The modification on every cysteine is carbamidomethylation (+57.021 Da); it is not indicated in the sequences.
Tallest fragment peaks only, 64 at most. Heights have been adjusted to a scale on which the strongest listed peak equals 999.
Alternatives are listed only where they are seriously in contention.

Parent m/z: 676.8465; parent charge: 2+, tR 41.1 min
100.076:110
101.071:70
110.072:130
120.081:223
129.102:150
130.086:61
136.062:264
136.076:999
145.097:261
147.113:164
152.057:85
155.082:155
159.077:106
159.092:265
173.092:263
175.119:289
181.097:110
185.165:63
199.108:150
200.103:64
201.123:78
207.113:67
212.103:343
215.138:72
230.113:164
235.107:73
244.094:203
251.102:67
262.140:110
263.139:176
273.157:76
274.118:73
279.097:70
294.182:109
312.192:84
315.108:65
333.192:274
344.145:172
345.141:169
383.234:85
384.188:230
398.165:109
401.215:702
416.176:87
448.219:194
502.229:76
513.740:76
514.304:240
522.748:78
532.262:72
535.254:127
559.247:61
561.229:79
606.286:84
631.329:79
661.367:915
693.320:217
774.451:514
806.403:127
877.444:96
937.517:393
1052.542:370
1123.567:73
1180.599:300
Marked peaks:
m/z 120.08: F immonium
m/z 136.08: Y immonium
m/z 145.10: a2
m/z 155.08: b2-H2O
m/z 159.08: TG internal
m/z 173.09: b2
m/z 175.12: y1
m/z 212.10: b3-H2O
m/z 230.11: b3
m/z 244.09: GAD internal
m/z 251.10: DY-CO internal
m/z 279.10: DY internal
m/z 345.14: TGAD internal
m/z 384.19: y3-NH3
m/z 398.17: b5-H2O
m/z 401.22: y3
m/z 416.18: b5
m/z 514.30: y4
m/z 561.23: b6-H2O
m/z 661.37: y5
m/z 774.45: y6
m/z 937.52: y7
m/z 1052.54: y8
m/z 1180.60: y10
Sequences that fit: {"ATGADYIFIPER": "99%"}
Modified residues: none; Error: +0.9 ppm; Share of listed intensity explained: 61%; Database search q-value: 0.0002; Protein match: ATP-dependent 6-phosphofructokinase subunit alpha (PFK1, P16861); Taxon: Saccharomyces cerevisiae

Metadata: organism=Saccharomyces cerevisiae. Experimental condition: material: affinity-purified protein complexes from cell lysate; medium: YPD rich medium; time: grown to OD600 1.0; extract: anti-FLAG or IgG bead affinity purification, on-bead trypsin digest. Digestion protease: trypsin. Recorded with HCD fragmentation (instrument: Q Exactive HF).